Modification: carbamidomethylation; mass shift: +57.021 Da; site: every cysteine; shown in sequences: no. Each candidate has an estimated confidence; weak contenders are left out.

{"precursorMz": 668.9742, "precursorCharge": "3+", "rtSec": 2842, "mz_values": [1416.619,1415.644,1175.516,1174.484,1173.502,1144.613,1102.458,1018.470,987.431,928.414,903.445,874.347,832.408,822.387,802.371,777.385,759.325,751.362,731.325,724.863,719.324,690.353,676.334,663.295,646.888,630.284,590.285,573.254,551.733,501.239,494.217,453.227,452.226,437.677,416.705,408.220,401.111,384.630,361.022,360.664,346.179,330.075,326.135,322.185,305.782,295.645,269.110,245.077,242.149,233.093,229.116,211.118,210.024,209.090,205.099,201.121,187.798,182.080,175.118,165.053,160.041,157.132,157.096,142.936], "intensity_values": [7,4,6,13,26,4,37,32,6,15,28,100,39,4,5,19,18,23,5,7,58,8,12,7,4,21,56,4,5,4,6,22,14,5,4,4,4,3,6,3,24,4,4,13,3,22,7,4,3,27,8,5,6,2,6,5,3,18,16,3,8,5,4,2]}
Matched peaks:
- 175.118: y1
- 322.185: y2
- 453.227: y3
- 590.285: y4
- 295.645: y4^2
- 719.324: y5
- 832.408: y6
- 416.705: y6^2
- 903.445: y7
- 452.226: y7^2
- 1018.470: y8
- 501.239: b5
- 630.284: b6
- 759.325: b7
- 874.347: b8
- 437.677: b8^2
- 987.431: b9
- 494.217: b9^2
- 1102.458: b10
- 551.733: b10^2
- 1173.502: b11
- 573.254: y4-17
- 211.118: b2-17
- 731.325: a7
- 663.295: precursor-17^3
- 201.121: int. DL-28
- 229.116: int. DL
- 245.077: int. ED
Top hit: AREGSEEDLDALEHMFR
ID confidence: 99%
Chemical formula: C83H129N25O31S | Mass error: +0.0 ppm | Bonds covered: 12 of 16 | Source protein: Caspase-14 (CASP14, P31944) | Residues: 28-44 | Species: Homo sapiens | Order not shown by the fragments: A1-S5

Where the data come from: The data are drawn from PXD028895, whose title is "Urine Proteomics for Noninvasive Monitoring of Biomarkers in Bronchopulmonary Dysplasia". Taxonomy: Homo sapiens. Recorded for this sample: material: urine; time: within 72 hours of birth; extract: MStern Blotting tryptic digest. Protein digestion was performed with trypsin. The peptide ions were fragmented by HCD; the mass spectrometer was Q Exactive.